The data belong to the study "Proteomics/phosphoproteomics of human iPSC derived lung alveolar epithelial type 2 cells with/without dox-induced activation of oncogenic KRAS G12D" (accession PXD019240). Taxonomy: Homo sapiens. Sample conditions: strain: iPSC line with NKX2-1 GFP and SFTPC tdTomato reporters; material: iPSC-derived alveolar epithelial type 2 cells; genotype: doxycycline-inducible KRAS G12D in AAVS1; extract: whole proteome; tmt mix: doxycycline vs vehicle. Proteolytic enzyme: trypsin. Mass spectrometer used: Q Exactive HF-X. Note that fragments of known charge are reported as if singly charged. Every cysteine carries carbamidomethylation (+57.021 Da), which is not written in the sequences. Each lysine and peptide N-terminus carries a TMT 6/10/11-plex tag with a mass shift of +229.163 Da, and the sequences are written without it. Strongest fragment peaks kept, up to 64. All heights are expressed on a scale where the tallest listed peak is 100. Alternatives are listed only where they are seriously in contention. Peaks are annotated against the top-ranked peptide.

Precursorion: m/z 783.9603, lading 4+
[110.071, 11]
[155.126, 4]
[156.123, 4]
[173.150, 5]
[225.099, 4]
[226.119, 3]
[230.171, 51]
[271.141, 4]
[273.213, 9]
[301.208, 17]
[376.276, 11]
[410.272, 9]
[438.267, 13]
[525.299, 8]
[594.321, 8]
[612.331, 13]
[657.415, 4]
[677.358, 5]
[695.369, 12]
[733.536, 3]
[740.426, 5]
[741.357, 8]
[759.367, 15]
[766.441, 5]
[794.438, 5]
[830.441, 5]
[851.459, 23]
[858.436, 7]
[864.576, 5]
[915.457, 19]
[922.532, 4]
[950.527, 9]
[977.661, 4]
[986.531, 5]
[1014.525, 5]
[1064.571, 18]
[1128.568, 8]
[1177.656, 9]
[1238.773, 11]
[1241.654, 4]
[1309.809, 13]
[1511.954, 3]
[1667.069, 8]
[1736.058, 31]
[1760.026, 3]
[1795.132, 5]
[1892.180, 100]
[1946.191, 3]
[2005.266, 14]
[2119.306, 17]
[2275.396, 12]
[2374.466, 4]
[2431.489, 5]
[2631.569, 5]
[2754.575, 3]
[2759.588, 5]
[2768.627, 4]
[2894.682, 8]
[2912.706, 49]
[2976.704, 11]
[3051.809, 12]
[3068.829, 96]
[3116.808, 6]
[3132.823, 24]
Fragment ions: 376.276: y1, 733.536: y2, 864.576: y3, 977.661: y4, 1238.773: y7, 1309.809: y8, 1667.069: y9, 1795.132: y10, 1892.180: y11, 2005.266: y12, 2119.306: y13, 2275.396: y15, 2374.466: y16, 301.208: b1, 438.267: b2, 525.299: b3, 612.331: b4, 759.367: b5, 858.436: b6, 915.457: b7, 1014.525: b8, 1128.568: b9, 1241.654: b10, 2631.569: y19-CH4SO, 2768.627: y20-CH4SO, 594.321: b4-H2O, 695.369: b5-CH4SO, 741.357: b5-H2O, 794.438: b6-CH4SO, 851.459: b7-CH4SO, 950.527: b8-CH4SO, 1064.571: b9-CH4SO, 1177.656: b10-CH4SO, 1760.026: b13-CH4SO, 273.213: a1, 410.272: a2, 830.441: a6, 986.531: a8, 3132.823: precursor, 225.099: int. HS, 226.119: int. PQ, 271.141: int. GVN, 110.071: immonium H, 230.171: intact tag
First choice: AHSSM[Oxidation]VGVNLPQKAGGFLMKK
ID confidence: 99%
Modifications: oxidation on M5
Intensity explained: 67%
Backbone bonds with an ion: 18 of 20
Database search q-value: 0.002
From protein: Phosphoglycerate kinase 1 (PGK1, P00558)
Taxon: Homo sapiens
Neutral mass: 3131.812 Da